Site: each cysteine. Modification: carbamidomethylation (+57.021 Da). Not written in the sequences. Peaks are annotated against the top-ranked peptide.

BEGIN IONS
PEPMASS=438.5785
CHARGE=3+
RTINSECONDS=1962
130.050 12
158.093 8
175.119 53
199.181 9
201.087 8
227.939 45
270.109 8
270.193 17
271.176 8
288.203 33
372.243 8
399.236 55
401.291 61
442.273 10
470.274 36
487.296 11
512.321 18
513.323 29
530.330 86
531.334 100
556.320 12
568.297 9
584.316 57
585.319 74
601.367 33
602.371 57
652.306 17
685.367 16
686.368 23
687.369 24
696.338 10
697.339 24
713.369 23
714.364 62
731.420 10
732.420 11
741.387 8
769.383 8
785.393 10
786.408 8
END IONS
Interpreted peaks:
158.093,y1-NH3
175.119,y1
201.087,EA internal
270.193,b2
271.176,y2-NH3
288.203,y2
399.236,b3
401.291,y3
470.274,b4
512.321,y4-H2O
530.330,y4
556.320,a5
584.316,b5
601.367,y5
696.338,b6-NH3
Potential peptides:
1. RLEANEAELLR (secure, 99%)
Mods: none
Formula: C55H96N18O19
Calculated mass: 1312.7099 Da
Mass error: +2.9 ppm
Bond coverage: 9 of 10
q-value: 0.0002

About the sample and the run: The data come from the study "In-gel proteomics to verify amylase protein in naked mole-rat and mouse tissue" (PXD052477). Species listed for the study: Mus musculus and Heterocephalus glaber. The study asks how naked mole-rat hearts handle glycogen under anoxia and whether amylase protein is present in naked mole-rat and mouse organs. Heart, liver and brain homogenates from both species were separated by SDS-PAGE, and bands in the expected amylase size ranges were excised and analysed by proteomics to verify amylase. The sample: extract: in-gel tryptic digest. Cleavage enzyme: trypsin. Which instrument and fragmentation? Orbitrap Exploris 480 and HCD.